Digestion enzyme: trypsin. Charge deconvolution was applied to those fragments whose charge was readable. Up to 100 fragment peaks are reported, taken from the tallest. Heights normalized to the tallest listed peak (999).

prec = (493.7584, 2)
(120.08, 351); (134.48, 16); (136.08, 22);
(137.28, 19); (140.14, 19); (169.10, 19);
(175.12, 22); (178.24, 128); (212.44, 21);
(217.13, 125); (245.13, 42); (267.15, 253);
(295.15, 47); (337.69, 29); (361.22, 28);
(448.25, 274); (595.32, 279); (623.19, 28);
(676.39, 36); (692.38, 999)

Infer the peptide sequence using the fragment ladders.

Neutral precursor mass: 985.502 Da, from m/z 493.7584 at charge 2+.

The y ions, taken from the C-terminus, build up from water plus a proton (19.018):
y1 175.12: +156.10 = R
y3 361.22: +186.10 = a gap that could be S + V
y4 448.25: +87.03 = S
y5 595.32: +147.07 = F
y6 692.38: +97.06 = P
Delta (MH+ - last y): 294.13 = a gap consistent with F + F

These singly charged ions give only part of the sequence: (294.13 Da)PFS(186.10 Da)R.

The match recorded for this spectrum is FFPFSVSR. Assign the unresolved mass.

- FF: calculated 294.137, observed 294.13
- VS: calculated 186.100, observed 186.10
Its calculated mass is 985.502 Da, and the precursor gives 985.502.

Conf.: 0.99
Fragment matches:
y6 692.38
imm(F) 120.08
y5 595.32
y4 448.25
a2 267.15
b2 295.15
y2-NH3 245.13
y6-H2O 2+ 337.69
y3 361.22
y1 175.12